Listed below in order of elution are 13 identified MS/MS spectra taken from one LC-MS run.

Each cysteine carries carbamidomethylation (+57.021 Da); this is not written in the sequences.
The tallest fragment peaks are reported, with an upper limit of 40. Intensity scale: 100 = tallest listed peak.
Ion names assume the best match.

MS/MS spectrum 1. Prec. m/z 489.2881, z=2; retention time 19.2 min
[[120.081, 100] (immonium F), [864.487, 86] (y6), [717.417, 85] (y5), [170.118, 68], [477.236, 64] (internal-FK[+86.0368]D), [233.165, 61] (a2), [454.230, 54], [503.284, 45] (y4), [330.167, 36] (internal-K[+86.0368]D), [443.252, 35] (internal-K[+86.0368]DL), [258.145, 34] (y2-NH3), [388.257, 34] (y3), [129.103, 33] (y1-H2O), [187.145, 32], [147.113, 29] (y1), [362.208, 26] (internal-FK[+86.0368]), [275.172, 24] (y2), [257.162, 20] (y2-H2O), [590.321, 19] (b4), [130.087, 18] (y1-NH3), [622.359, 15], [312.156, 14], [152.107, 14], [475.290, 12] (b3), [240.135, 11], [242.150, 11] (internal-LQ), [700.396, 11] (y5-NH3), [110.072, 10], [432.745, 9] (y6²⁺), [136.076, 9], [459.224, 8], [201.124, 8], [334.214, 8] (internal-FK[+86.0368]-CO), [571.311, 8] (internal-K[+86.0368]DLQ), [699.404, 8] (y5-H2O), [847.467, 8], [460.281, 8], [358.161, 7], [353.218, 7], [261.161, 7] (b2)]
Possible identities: {"IFK[+86.0368]DLQK": 0.90}
Bond coverage: 6 of 6 | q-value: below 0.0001 | Observed mass: 976.562 Da

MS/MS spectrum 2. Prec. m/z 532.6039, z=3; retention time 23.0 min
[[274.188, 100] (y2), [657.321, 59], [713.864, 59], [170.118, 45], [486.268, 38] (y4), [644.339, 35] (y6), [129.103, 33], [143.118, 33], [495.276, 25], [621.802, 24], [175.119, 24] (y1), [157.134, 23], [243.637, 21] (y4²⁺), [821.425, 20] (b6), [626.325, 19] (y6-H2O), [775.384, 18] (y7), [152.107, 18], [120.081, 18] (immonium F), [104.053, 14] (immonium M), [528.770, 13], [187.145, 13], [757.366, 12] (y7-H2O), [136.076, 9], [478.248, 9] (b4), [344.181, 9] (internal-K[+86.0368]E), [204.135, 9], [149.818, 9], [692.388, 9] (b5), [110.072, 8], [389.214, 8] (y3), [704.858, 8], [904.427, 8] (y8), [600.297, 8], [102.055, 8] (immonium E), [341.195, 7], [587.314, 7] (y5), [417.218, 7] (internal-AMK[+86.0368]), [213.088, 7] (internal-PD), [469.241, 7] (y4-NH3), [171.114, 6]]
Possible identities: {"KFAMK[+86.0368]EMGTPDVR": 0.90}
Bond coverage: 9 of 12 | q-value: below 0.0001 | Source protein: Large ribosomal subunit protein eL31 (Rpl31, P62900) | Observed mass: 1594.790 Da

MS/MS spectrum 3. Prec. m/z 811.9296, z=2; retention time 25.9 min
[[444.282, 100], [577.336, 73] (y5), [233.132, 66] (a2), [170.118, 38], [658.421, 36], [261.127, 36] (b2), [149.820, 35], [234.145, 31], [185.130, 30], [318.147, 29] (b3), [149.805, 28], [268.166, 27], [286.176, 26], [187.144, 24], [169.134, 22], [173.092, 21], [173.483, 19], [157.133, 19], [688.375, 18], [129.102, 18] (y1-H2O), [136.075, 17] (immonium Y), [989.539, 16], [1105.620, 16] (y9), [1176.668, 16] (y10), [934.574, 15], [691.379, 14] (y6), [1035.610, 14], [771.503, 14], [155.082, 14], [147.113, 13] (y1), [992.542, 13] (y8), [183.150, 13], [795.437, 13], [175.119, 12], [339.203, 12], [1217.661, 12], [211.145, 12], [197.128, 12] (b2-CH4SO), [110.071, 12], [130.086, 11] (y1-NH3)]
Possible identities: {"M[+15.9949]LGEALSK[+86.0368]NPGYIK": 0.90}
Bond coverage: 8 of 13 | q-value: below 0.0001 | Source protein: Prohibitin-2 (Phb2, O35129) | Observed mass: 1621.845 Da

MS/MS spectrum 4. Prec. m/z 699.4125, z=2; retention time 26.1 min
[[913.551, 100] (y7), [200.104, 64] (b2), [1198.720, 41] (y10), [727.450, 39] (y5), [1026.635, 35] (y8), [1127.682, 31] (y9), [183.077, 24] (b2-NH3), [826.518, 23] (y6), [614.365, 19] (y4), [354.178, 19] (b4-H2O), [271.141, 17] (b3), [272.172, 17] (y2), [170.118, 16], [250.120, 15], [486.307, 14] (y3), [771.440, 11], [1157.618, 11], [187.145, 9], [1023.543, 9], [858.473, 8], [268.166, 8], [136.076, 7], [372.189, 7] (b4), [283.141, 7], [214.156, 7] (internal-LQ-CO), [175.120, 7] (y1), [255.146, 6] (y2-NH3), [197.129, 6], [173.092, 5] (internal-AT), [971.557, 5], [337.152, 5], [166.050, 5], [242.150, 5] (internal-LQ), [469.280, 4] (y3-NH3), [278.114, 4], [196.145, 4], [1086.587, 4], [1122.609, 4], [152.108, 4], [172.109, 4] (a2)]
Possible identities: {"AQATISVLQK[+86.0368]PR": 0.90}
Bond coverage: 10 of 11 | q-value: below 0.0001 | Source protein: Neuroplastin (Nptn, P97300) | Observed mass: 1396.810 Da

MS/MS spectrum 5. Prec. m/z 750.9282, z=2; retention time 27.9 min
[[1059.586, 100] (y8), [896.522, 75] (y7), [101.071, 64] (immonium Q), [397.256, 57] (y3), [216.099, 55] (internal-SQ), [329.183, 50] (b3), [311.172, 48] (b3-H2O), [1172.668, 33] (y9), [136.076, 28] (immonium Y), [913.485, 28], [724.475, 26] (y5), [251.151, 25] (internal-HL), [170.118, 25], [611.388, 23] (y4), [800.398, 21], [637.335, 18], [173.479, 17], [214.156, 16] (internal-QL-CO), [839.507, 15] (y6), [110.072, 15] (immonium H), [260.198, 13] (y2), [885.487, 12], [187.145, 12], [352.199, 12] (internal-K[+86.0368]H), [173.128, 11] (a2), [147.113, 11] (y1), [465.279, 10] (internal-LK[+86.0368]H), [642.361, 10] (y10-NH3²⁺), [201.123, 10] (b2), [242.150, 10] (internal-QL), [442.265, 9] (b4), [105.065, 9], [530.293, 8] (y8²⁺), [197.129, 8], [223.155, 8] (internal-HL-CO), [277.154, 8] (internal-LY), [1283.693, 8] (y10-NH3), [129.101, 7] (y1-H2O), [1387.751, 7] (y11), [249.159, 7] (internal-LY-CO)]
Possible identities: {"ISQLYGDLK[+86.0368]HLK": 0.90}
Bond coverage: 11 of 11 | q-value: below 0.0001 | Source protein: Succinate dehydrogenase [ubiquinone] flavoprotein subunit, mitochondrial (Sdha, Q8K2B3) | Observed mass: 1499.842 Da

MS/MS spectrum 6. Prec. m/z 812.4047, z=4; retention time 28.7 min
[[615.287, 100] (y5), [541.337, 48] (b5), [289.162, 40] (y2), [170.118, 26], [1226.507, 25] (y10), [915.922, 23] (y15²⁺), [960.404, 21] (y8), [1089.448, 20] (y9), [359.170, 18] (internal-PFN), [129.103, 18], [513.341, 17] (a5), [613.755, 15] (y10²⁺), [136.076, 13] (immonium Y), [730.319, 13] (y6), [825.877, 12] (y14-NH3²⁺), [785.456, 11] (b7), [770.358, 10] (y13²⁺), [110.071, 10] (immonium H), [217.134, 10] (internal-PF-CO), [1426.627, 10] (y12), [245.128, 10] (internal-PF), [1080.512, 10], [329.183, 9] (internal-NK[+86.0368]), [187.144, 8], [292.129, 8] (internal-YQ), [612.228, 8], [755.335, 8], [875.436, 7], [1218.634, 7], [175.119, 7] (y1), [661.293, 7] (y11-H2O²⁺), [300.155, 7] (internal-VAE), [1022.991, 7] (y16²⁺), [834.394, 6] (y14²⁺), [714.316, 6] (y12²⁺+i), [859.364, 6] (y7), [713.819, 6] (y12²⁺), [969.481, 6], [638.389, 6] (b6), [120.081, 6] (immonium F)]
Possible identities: {"KVAEIPFNSTNK[+86.0368]YQLSIHETEDPNDNR picked at isotope +1": 0.85}
Bond coverage: 16 of 26 | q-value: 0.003 | Source protein: Sodium/potassium-transporting ATPase subunit alpha-3 (Atp1a3, Q6PIC6) | Observed mass: 3245.590 Da (M+1 peak)

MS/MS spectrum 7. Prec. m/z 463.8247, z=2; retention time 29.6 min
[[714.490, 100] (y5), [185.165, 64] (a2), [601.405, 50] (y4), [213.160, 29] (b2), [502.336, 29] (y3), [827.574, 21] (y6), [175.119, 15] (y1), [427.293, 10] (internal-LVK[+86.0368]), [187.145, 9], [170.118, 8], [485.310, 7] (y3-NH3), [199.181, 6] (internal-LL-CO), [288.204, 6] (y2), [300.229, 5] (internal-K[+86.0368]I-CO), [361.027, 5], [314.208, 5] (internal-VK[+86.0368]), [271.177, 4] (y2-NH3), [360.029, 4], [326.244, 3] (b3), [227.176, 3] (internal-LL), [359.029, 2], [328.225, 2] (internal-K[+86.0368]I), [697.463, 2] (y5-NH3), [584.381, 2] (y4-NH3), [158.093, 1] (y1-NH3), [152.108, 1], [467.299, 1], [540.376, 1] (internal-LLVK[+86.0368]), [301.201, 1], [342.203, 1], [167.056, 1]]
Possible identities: {"VLLVK[+86.0368]IR": 0.90}
Bond coverage: 6 of 6 | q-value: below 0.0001 | Observed mass: 925.635 Da

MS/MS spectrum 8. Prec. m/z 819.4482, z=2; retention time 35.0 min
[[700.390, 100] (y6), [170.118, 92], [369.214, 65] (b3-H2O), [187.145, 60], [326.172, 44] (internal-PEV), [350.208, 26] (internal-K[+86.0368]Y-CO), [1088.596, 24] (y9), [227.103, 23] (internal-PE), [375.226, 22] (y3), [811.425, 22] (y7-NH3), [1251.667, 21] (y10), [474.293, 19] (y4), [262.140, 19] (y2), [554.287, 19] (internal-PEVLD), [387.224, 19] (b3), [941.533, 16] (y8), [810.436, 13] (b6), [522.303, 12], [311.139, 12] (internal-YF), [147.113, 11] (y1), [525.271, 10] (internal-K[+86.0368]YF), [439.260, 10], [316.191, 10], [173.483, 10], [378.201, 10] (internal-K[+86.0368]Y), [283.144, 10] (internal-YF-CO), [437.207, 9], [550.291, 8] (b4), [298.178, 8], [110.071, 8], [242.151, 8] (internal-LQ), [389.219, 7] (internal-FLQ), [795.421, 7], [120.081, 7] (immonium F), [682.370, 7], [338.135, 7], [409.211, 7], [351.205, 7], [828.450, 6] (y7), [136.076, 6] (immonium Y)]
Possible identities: {"ATK[+86.0368]YFLQPEVLDK": 0.90}
Bond coverage: 9 of 12 | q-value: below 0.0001 | Source protein: Neutral cholesterol ester hydrolase 1 (Nceh1, Q8BLF1) | Observed mass: 1636.882 Da

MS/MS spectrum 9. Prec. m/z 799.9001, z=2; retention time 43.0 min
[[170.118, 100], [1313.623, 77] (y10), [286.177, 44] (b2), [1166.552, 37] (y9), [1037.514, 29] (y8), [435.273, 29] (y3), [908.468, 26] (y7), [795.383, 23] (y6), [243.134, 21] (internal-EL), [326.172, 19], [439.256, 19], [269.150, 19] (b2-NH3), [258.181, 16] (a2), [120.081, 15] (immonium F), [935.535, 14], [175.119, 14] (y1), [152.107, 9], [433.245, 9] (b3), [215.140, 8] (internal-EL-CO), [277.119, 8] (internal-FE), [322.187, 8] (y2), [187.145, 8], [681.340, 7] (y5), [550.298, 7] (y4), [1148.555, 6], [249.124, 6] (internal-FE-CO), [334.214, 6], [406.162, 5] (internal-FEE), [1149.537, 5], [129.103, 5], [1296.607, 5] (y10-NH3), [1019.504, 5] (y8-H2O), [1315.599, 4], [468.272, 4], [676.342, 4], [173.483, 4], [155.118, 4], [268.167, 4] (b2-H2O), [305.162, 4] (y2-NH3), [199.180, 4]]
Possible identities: {"AK[+86.0368]FEELNMDLFR": 0.90}
Bond coverage: 10 of 11 | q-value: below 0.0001 | Source protein: Endoplasmic reticulum chaperone BiP (Hspa5, P20029) | Observed mass: 1597.786 Da

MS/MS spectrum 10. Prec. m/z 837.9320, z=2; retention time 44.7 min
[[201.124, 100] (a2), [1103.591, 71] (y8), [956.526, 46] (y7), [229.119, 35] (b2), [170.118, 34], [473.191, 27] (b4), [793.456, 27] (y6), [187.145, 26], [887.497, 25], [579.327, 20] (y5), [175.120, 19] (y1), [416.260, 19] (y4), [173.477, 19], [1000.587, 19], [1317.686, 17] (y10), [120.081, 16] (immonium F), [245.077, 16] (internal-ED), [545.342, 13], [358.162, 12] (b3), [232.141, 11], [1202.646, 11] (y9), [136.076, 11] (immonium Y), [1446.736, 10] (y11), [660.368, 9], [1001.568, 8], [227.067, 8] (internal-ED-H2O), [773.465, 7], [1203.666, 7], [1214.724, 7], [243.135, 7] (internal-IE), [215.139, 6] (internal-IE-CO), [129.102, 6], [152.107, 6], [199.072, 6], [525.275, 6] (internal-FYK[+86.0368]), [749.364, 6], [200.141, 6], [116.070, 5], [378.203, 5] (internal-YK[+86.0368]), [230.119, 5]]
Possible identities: {"DIEDVFYK[+86.0368]YGAIR": 0.90}
Bond coverage: 9 of 12 | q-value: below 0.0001 | Source protein: Serine/arginine-rich splicing factor 1 (Srsf1, Q6PDM2) | Observed mass: 1673.849 Da

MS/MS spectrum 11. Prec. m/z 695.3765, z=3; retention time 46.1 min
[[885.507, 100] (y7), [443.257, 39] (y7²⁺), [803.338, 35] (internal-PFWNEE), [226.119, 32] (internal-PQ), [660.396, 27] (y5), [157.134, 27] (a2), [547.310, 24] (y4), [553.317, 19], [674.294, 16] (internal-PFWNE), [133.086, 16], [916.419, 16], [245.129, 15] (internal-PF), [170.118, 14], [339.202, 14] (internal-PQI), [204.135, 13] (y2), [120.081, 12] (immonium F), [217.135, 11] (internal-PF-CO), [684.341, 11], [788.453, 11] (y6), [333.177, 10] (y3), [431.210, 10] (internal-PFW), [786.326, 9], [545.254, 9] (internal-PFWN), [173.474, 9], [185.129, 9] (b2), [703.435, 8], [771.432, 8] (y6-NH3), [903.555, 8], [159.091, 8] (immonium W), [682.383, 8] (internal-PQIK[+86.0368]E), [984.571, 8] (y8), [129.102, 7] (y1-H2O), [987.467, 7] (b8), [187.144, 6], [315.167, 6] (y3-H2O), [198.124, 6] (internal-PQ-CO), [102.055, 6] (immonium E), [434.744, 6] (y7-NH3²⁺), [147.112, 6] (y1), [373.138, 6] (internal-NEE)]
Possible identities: {"ALPFWNEEIVPQIK[+86.0368]EGK": 0.90}
Bond coverage: 10 of 16 | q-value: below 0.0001 | Source protein: Phosphoglycerate mutase 1 (Pgam1, Q9DBJ1) | Observed mass: 2083.108 Da

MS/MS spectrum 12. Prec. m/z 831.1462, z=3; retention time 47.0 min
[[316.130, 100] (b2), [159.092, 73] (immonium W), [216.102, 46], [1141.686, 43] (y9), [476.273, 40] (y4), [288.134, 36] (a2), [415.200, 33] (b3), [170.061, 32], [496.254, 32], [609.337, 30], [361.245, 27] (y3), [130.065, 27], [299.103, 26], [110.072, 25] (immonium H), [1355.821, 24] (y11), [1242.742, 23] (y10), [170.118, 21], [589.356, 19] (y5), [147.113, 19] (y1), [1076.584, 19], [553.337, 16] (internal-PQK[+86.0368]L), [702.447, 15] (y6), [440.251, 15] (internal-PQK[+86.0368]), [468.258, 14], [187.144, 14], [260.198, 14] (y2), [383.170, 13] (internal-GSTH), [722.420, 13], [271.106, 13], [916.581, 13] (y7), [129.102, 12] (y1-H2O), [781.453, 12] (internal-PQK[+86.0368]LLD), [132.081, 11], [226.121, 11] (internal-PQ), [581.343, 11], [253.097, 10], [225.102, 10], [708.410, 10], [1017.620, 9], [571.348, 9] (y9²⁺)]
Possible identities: {"WEVLIGSTHILTPQK[+86.0368]LLDTLK": 0.90}
Bond coverage: 12 of 20 | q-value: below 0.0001 | Source protein: Syntaxin-binding protein 1 (Stxbp1, O08599) | Observed mass: 2490.417 Da

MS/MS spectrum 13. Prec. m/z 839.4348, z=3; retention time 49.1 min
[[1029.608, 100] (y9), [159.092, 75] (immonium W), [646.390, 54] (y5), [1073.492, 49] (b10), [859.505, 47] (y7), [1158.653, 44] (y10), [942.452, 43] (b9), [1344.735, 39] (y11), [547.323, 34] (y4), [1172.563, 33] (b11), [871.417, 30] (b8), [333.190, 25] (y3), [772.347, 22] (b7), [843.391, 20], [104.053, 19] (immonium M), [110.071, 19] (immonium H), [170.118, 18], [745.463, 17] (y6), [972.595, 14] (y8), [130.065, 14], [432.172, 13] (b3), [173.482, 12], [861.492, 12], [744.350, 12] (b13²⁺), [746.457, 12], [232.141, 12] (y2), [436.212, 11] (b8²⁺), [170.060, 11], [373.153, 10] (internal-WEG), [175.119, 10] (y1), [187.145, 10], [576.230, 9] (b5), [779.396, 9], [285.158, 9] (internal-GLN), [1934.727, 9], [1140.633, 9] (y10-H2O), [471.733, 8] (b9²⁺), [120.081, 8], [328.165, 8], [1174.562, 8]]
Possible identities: {"YMHSGPVVAMVWEGLNVVK[+86.0368]TGR": 0.90}
Bond coverage: 17 of 21 | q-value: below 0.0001 | Observed mass: 2515.283 Da

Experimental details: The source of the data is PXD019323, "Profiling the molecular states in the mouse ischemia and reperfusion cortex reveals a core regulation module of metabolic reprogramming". The sample under study is from Mus musculus. Proteolysis was carried out with trypsin. For these measurements the instrument was Q Exactive Plus and fragmentation was done by HCD.